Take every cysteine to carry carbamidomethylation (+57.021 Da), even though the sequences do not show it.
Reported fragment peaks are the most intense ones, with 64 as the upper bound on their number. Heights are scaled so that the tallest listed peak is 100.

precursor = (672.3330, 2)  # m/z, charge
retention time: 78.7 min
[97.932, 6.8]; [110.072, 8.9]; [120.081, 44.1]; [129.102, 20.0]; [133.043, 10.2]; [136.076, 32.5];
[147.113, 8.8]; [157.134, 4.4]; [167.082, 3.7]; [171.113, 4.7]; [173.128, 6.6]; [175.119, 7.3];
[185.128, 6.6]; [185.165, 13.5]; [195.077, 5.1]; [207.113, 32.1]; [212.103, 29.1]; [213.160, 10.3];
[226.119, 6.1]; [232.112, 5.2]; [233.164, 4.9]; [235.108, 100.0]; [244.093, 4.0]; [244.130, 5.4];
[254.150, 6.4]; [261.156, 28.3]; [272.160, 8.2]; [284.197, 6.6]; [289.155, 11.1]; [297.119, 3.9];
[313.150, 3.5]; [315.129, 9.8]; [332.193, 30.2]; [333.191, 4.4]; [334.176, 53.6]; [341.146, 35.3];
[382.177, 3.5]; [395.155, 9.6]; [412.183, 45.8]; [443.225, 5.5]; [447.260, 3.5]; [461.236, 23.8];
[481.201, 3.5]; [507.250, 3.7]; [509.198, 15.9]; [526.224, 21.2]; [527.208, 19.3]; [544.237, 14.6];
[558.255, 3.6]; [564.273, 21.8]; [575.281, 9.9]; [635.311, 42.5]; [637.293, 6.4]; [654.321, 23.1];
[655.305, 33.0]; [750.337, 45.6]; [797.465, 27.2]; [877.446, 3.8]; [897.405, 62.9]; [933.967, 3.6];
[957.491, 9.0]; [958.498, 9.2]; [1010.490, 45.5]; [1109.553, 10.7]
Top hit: YAVLFDAGSSGTR
ID confidence: very high
Chemical formula: C59H90N16O20; Share of listed intensity explained: 50%; Bonds covered: 9 of 12; Stretches of unproven order: Y1-A2, G11-T12
Explained peaks: 120.081 is Imm-F, 136.076 is Imm-Y, 171.113 is internal-AV, 175.119 is y1+, 185.165 is internal-VL-CO, 207.113 is a2+, 213.160 is internal-VL, 235.108 is b2+, 244.093 is internal-DAG, 284.197 is internal-AVL, 333.191 is y3+, 334.176 is b3+, 447.260 is b4+, 507.250 is y5+, 564.273 is y6+, 635.311 is y7+, 750.337 is y8+, 897.405 is y9+, 1010.490 is y10+, 1109.553 is y11+

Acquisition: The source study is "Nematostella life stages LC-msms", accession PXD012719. The biological source of the sample is Nematostella vectensis. Digestion protease: trypsin. Tandem mass spectra were obtained on Q Exactive by means of HCD fragmentation.